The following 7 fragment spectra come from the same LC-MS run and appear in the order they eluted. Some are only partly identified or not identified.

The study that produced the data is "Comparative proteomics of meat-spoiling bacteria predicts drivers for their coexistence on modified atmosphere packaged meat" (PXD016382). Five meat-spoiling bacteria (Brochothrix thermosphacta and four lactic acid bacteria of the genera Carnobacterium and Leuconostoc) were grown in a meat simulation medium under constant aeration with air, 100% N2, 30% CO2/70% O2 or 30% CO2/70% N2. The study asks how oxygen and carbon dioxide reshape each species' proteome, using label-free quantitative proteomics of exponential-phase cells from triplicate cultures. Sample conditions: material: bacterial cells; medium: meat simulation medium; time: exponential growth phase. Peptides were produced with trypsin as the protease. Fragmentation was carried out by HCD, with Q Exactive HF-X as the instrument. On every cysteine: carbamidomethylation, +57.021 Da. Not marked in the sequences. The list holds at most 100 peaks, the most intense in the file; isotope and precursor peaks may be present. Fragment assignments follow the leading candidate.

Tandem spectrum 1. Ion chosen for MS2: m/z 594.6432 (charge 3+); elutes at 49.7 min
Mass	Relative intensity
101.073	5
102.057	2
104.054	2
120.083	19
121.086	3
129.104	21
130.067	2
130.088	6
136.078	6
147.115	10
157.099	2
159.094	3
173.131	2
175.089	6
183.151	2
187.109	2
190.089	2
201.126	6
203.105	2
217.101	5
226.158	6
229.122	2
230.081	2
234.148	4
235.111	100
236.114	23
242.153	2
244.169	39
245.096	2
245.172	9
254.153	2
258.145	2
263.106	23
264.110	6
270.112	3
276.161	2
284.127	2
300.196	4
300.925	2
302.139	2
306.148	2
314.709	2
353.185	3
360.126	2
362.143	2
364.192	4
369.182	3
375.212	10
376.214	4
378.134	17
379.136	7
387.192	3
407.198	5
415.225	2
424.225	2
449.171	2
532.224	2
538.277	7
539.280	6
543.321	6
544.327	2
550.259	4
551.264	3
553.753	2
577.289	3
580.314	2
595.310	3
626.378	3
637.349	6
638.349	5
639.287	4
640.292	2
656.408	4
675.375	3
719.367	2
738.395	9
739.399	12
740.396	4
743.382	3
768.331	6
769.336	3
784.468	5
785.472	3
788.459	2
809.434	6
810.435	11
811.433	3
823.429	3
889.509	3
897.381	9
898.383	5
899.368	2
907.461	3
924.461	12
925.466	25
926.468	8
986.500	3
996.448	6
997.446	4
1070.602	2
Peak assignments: {"101.073": "immonium Q", "102.057": "immonium E", "104.054": "immonium M", "129.104": "y1-H2O", "130.067": "y2-NH3^2+", "130.088": "y1-NH3", "147.115": "y1", "258.145": "y2-H2O", "276.161": "y2", "407.198": "y3", "543.321": "b5", "544.327": "b5 13C", "553.753": "y9-H2O^2+", "639.287": "y5", "640.292": "y5 13C", "656.408": "b6", "768.331": "y6", "769.336": "y6 13C", "784.468": "b7", "785.472": "b7 13C", "897.381": "y7", "898.383": "y7 13C", "996.448": "y8", "997.446": "y8 13C"}
Ranking:
* IKDSVLQVEETMMEK as its M+2 isotope (prob. 90%)
Modified residues: none; Molecular formula: C75H130N18O27S2; Calculated mass: 1778.8794 Da

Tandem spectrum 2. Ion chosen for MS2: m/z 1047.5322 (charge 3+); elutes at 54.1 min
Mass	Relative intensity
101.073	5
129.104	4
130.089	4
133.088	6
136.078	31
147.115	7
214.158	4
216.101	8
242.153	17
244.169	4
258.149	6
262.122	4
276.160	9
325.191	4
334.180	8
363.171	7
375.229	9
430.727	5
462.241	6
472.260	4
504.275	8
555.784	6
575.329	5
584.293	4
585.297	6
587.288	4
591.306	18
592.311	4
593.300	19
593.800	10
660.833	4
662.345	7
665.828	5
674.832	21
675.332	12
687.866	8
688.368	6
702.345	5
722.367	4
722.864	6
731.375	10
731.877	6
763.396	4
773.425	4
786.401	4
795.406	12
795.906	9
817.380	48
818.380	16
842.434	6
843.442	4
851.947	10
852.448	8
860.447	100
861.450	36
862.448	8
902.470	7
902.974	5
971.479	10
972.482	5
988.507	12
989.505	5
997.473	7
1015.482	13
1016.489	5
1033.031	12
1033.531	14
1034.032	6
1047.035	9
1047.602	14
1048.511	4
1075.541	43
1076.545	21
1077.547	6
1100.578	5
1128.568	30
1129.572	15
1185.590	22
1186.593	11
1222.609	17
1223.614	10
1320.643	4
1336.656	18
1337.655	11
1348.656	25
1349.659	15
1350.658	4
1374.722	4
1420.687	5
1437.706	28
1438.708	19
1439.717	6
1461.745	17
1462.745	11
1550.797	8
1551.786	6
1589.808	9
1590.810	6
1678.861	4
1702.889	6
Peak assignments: {"101.073": "immonium Q", "129.104": "y1-H2O", "130.089": "y1-NH3", "136.078": "immonium Y", "147.115": "y1", "214.158": "int(IQ-CO)", "216.101": "int(TN)", "242.153": "int(IQ)", "258.149": "y2-H2O", "262.122": "int(NF)", "276.160": "y2", "334.180": "int(IGY)", "363.171": "int(TNF)", "375.229": "y3", "430.727": "y8^2+", "462.241": "int(GYIQ)", "472.260": "b4", "504.275": "y4", "555.784": "b10-H2O^2+", "584.293": "b11-H2O^2+", "585.297": "int(PTASEV)", "591.306": "y5", "592.311": "y5 13C", "593.300": "b11^2+", "593.800": "b11^2+ 13C", "662.345": "y6", "665.828": "b12-H2O^2+", "674.832": "b12^2+", "675.332": "b12^2+ 13C", "702.345": "b6", "722.367": "b13-H2O^2+", "722.864": "b13-NH3^2+", "731.375": "b13^2+", "731.877": "b13^2+ 13C", "763.396": "y7", "786.401": "b14-H2O^2+", "795.406": "b14^2+", "795.906": "b14^2+ 13C", "817.380": "b7", "818.380": "b7 13C", "842.434": "y8-H2O", "843.442": "y8-H2O 13C", "851.947": "b15^2+", "852.448": "b15^2+ 13C", "860.447": "y8", "861.450": "y8 13C", "862.448": "y8 13C2", "902.470": "b16^2+", "902.974": "b16^2+ 13C", "971.479": "y9-NH3", "972.482": "y9-NH3 13C", "988.507": "y9", "989.505": "y9 13C", "997.473": "b9-H2O", "1015.482": "b9", "1016.489": "b9 13C", "1033.031": "b18^2+", "1033.531": "b18^2+ 13C", "1034.032": "b18^2+ 13C2", "1075.541": "y10", "1076.545": "y10 13C", "1077.547": "y10 13C2", "1100.578": "a10", "1128.568": "b10", "1129.572": "b10 13C", "1185.590": "b11", "1186.593": "b11 13C", "1222.609": "y11", "1223.614": "y11 13C", "1336.656": "y12", "1337.655": "y12 13C", "1348.656": "b12", "1349.659": "b12 13C", "1350.658": "b12 13C2", "1420.687": "y13-NH3", "1437.706": "y13", "1438.708": "y13 13C", "1439.717": "y13 13C2", "1461.745": "b13", "1462.745": "b13 13C", "1550.797": "y14", "1589.808": "b14", "1590.810": "b14 13C", "1678.861": "y15", "1702.889": "b15"}
Ranking:
* SRLDETDPTIGYIQITNFSQPTASEVEK as its M+1 isotope (prob. 99%)
Modified residues: none; Molecular formula: C136H215N35O50; Calculated mass: 3138.5357 Da

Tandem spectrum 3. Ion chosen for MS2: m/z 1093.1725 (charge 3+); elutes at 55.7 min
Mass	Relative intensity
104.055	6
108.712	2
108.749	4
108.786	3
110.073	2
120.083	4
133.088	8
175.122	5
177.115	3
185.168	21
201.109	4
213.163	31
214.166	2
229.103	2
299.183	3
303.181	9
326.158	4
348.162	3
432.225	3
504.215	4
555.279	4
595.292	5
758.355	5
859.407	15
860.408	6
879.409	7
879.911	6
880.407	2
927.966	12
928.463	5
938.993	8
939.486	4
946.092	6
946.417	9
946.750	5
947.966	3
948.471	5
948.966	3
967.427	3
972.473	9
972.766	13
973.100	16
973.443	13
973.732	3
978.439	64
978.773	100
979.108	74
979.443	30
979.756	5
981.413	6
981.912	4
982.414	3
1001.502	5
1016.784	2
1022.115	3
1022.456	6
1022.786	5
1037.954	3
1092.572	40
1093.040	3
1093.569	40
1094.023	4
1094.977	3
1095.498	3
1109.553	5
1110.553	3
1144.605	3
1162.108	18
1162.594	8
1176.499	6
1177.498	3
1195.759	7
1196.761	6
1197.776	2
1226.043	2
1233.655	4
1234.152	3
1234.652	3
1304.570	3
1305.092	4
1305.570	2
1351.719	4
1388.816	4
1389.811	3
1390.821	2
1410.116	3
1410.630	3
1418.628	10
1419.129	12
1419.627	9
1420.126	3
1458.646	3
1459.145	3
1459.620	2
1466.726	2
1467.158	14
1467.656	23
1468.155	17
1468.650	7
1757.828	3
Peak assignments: {"104.055": "immonium M", "110.073": "immonium H", "120.083": "immonium F", "175.122": "y1", "185.168": "a2", "213.163": "b2", "214.166": "b2 13C", "303.181": "y2", "326.158": "int(MPP)", "432.225": "y3", "555.279": "y8^2+", "595.292": "y4", "758.355": "y5", "859.407": "y6", "860.408": "y6 13C", "879.409": "y14^2+", "879.911": "y14^2+ 13C", "880.407": "y14^2+ 13C2", "978.439": "y25^3+", "978.773": "y25^3+ 13C", "979.108": "y25^3+ 13C2", "979.443": "y25^3+ 13C3", "1022.115": "y26^3+", "1022.456": "y26^3+ 13C", "1022.786": "y26^3+ 13C2", "1094.977": "y18^2+", "1109.553": "y8", "1110.553": "y8 13C", "1304.570": "y22^2+", "1410.116": "y24-NH3^2+", "1410.630": "y24-NH3^2+ 13C", "1418.628": "y24^2+", "1419.129": "y24^2+ 13C", "1419.627": "y24^2+ 13C2", "1420.126": "y24^2+ 13C3", "1458.646": "y25-NH3^2+", "1459.145": "y25-NH3^2+ 13C", "1467.158": "y25^2+", "1467.656": "y25^2+ 13C", "1468.155": "y25^2+ 13C2", "1468.650": "y25^2+ 13C3", "1757.828": "y14"}
Ranking:
* VIMPPMGTNFANMDGSFNNEHITYYEQR as its M+1 isotope (prob. 99%)
Modified residues: none; Molecular formula: C143H210N38O45S3; Calculated mass: 3275.4474 Da

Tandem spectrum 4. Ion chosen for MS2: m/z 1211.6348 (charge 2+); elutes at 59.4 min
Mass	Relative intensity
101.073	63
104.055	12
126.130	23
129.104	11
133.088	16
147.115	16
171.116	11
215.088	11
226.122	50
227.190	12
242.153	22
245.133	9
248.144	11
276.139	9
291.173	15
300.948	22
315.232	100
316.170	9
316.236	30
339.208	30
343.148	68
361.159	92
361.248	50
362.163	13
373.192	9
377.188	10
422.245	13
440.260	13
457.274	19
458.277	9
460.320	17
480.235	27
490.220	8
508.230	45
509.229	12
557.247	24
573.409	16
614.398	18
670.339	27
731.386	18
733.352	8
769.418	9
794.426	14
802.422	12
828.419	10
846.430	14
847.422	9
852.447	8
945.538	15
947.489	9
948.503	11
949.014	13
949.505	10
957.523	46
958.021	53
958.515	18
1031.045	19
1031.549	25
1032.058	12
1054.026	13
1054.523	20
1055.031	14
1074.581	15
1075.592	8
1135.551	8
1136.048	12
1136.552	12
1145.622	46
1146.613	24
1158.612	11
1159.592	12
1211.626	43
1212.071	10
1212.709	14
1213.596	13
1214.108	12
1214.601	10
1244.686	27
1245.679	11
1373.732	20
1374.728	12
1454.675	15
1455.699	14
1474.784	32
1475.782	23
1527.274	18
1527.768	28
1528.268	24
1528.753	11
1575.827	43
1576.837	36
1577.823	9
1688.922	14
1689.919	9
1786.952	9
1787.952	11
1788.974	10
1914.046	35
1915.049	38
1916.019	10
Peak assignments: {"101.073": "immonium Q", "104.055": "immonium M", "129.104": "y1-H2O", "147.115": "y1", "215.088": "b2-H2O", "339.208": "int(PQL)", "343.148": "b3-H2O", "361.159": "b3", "361.248": "y3", "362.163": "b3 13C", "373.192": "int(QFP)", "377.188": "int(TQF)", "460.320": "y4", "480.235": "a4", "490.220": "b4-H2O", "508.230": "b4", "509.229": "b4 13C", "573.409": "y5", "733.352": "b6", "828.419": "b7-H2O", "846.430": "b7", "945.538": "y8", "947.489": "b8", "948.503": "y17-H2O^2+", "957.523": "y17^2+", "958.021": "y17^2+ 13C", "958.515": "y17^2+ 13C2", "1031.045": "y18^2+", "1031.549": "y18^2+ 13C", "1032.058": "y18^2+ 13C2", "1074.581": "y9", "1075.592": "y9 13C", "1145.622": "y10", "1244.686": "y11", "1245.679": "y11 13C", "1373.732": "y12", "1374.728": "y12 13C", "1474.784": "y13", "1475.782": "y13 13C", "1575.827": "y14", "1576.837": "y14 13C", "1688.922": "y15", "1689.919": "y15 13C", "1914.046": "y17", "1915.049": "y17 13C"}
Ranking:
* MTQFPQLTTEVAENEELVTLK as its M+1 isotope (prob. 99%)
Modified residues: none; Molecular formula: C106H173N25O37S; Calculated mass: 2420.2145 Da

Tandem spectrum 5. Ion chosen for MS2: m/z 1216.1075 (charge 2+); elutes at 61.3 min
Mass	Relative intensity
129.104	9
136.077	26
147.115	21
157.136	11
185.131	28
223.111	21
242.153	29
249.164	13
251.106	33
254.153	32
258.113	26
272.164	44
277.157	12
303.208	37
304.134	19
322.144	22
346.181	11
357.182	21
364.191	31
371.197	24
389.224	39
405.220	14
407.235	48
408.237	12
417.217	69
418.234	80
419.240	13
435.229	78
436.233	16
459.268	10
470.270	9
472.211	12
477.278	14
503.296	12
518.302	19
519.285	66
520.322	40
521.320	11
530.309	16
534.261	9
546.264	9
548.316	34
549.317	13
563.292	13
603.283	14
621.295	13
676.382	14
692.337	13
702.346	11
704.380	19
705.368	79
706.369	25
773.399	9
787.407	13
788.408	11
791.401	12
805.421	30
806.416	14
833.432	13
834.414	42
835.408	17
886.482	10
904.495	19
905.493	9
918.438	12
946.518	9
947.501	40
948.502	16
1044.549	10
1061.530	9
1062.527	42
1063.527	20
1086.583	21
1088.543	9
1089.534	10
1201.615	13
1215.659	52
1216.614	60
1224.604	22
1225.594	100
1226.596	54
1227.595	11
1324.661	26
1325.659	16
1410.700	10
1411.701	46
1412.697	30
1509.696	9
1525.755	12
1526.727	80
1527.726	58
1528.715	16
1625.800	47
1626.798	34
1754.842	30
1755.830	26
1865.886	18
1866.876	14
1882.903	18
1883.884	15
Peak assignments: {"129.104": "y1-H2O", "136.077": "immonium Y", "147.115": "y1", "157.136": "a2", "185.131": "b2", "223.111": "int(SY-CO)", "242.153": "int(IQ)", "249.164": "int(YI-CO)", "251.106": "int(SY)", "254.153": "b3-H2O", "258.113": "int(QE)", "272.164": "b3", "277.157": "int(YI)", "303.208": "y3", "304.134": "int(ASY-H2O)", "322.144": "int(ASY)", "346.181": "int(SYI-H2O)", "357.182": "int(QEV)", "364.191": "int(SYI)", "371.197": "int(IQE)", "405.220": "int(YIQ)", "407.235": "a4", "408.237": "a4 13C", "417.217": "b4-H2O", "418.234": "y4", "419.240": "y4 13C", "435.229": "b4", "436.233": "b4 13C", "470.270": "int(IQEV)", "472.211": "int(QEVD)", "519.285": "y5", "520.322": "a5", "530.309": "b5-H2O", "534.261": "int(YIQE)", "548.316": "b5", "549.317": "b5 13C", "676.382": "b6", "705.368": "y6", "706.369": "y6 13C", "787.407": "b7-H2O", "788.408": "b7-H2O 13C", "805.421": "b7", "834.414": "y7", "886.482": "b8-H2O", "904.495": "b8", "905.493": "b8 13C", "947.501": "y8", "948.502": "y8 13C", "1062.527": "y9", "1063.527": "y9 13C", "1088.543": "b10-H2O", "1089.534": "b10-NH3", "1225.594": "y10", "1226.596": "y10 13C", "1227.595": "y10 13C2", "1324.661": "y11", "1325.659": "y11 13C", "1411.701": "y12", "1412.697": "y12 13C", "1509.696": "y13-NH3", "1526.727": "y13", "1527.726": "y13 13C", "1625.800": "y14", "1626.798": "y14 13C", "1754.842": "y15", "1865.886": "y16-NH3", "1866.876": "y16-NH3 13C", "1882.903": "y16"}
Ranking:
* LASYIQEVDSVYDLEWTN[Deamidated]GVK as its M+1 isotope (prob. 90%)
Modified residues: deamidation on N18; Molecular formula: C110H164N24O38; Calculated mass: 2429.1638 Da

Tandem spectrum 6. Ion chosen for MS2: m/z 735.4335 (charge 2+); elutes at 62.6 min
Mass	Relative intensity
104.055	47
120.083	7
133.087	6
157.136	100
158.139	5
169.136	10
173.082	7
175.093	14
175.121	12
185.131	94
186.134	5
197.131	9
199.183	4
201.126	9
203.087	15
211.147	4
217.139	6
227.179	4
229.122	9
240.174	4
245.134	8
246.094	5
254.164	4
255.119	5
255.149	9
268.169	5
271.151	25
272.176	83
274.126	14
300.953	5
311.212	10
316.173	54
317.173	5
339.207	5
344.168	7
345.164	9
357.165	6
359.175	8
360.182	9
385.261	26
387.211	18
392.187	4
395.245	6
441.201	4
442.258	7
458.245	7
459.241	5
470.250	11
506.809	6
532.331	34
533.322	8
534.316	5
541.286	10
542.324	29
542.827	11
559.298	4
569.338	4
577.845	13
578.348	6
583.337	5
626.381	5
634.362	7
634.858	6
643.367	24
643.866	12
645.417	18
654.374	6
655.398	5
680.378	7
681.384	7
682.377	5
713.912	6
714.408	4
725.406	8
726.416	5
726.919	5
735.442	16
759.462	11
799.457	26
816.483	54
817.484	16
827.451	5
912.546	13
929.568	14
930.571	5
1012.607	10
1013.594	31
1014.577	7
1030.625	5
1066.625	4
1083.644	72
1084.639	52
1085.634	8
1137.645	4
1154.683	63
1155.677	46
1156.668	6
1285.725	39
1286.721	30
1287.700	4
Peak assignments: {"104.055": "immonium M", "120.083": "immonium F", "157.136": "a2", "158.139": "a2 13C", "169.136": "int(T[Dehydrated]L-CO)", "175.093": "int(MA-CO)", "175.121": "y1", "185.131": "b2", "186.134": "b2 13C", "197.131": "int(T[Dehydrated]L)", "203.087": "int(MA)", "211.147": "int(IP)", "217.139": "int(IM-CO)", "245.134": "int(IM)", "254.164": "y2-H2O", "255.149": "y2-NH3", "268.169": "int(AT[Dehydrated]L)", "272.176": "y2", "274.126": "int(MAA)", "316.173": "b3", "317.173": "b3 13C", "339.207": "int(AAT[Dehydrated]L)", "357.165": "int(MAAT[Dehydrated])", "385.261": "y3", "387.211": "b4", "458.245": "b5", "506.809": "y9^2+", "532.331": "y4", "533.322": "y10-H2O^2+", "541.286": "b6", "542.324": "y10^2+", "542.827": "y10^2+ 13C", "577.845": "y11^2+", "578.348": "y11^2+ 13C", "626.381": "a7", "634.362": "y12-H2O^2+", "634.858": "y12-H2O^2+ 13C", "643.367": "y12^2+", "643.866": "y12^2+ 13C", "645.417": "y5", "654.374": "b7", "759.462": "y6", "799.457": "y7-NH3", "816.483": "y7", "817.484": "y7 13C", "912.546": "y8-NH3", "929.568": "y8", "930.571": "y8 13C", "1012.607": "y9", "1066.625": "y10-NH3", "1083.644": "y10", "1084.639": "y10 13C", "1085.634": "y10 13C2", "1154.683": "y11", "1155.677": "y11 13C", "1285.725": "y12", "1286.721": "y12 13C"}
Ranking:
* AIMAAT[Dehydrated]LGNLFIPR (prob. 90%)
Modified residues: dehydration on T6; Molecular formula: C68H112N18O16S; Calculated mass: 1468.8224 Da

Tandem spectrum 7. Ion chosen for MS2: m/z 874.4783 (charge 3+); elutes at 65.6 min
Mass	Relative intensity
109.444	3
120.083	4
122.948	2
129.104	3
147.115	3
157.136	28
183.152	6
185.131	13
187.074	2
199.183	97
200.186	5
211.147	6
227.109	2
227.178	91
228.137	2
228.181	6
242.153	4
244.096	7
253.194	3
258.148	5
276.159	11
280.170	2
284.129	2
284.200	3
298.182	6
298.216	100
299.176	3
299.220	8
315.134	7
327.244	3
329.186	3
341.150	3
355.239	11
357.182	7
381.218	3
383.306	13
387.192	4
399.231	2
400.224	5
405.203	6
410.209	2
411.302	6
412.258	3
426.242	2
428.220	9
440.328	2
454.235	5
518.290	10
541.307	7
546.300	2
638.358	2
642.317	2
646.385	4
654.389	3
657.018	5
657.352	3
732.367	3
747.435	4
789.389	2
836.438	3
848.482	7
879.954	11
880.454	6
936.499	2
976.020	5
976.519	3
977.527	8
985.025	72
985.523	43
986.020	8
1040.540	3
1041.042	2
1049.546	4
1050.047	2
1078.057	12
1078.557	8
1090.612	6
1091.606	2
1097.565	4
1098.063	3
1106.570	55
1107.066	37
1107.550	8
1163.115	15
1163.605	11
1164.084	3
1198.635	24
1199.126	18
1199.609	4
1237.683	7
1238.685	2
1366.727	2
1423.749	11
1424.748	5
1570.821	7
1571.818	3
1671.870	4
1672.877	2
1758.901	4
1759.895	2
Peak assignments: {"120.083": "immonium F", "129.104": "y1-H2O", "147.115": "y1", "244.096": "b2", "298.182": "y5^2+", "329.186": "a3", "357.182": "b3", "426.242": "a4", "454.235": "b4", "638.358": "b6", "976.020": "b18-H2O^2+", "976.519": "b18-H2O^2+ 13C", "985.025": "b18^2+", "985.523": "b18^2+ 13C", "986.020": "b18^2+ 13C2", "1049.546": "y9"}
Ranking:
* DQIPALIEHGVQ[Deamidated]VGISFYGITPHK as its M+1 isotope (prob. 20%)
* DQIPALIEHGVQVGISFYGITPHK as its M+2 isotope (prob. 10%)